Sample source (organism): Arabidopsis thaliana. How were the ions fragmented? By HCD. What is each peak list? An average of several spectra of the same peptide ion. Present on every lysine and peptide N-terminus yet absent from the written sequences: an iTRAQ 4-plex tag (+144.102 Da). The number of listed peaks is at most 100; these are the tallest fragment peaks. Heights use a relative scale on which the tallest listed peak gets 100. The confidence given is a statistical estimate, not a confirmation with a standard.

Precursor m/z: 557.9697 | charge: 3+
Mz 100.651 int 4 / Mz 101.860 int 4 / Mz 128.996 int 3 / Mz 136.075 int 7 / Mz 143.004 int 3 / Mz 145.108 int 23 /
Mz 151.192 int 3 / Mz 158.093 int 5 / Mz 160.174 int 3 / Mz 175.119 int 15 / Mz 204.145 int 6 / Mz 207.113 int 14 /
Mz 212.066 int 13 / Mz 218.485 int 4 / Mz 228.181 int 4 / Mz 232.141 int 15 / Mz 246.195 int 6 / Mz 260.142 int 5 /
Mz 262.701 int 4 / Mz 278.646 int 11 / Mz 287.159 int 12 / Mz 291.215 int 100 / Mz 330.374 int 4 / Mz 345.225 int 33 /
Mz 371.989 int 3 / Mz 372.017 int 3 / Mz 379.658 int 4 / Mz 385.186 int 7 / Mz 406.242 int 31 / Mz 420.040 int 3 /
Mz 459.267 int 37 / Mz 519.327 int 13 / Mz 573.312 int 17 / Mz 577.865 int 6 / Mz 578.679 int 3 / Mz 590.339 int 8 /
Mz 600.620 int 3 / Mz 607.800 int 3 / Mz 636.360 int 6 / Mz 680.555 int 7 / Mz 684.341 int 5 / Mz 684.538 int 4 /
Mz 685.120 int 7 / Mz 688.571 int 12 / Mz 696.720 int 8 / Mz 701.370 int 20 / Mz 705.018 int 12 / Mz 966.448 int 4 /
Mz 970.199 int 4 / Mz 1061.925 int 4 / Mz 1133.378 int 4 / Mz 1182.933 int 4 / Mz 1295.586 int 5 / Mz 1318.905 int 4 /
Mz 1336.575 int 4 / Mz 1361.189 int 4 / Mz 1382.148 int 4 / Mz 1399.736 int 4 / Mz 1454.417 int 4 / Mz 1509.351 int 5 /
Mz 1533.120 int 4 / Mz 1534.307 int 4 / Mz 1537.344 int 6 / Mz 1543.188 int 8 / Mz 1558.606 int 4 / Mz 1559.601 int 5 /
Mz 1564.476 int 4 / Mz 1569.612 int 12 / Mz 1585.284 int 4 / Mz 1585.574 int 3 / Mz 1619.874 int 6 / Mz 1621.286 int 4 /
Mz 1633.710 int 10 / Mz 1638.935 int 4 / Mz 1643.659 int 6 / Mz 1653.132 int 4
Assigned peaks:
291.215  y1 +K
406.242  y2 +D
519.327  y3 +I
232.141  b1 +S
345.225  b2 +L
459.267  b3 +N
573.312  b4 +N
701.370  b5 +Q
684.341  b5-17
204.145  a1
145.108  whole tag
ID: SLNNQFASFIDK
Probability: 0.99
Calculated monoisotopic mass: 1670.8872 Da
Residues whose order the peaks leave open: F6-F9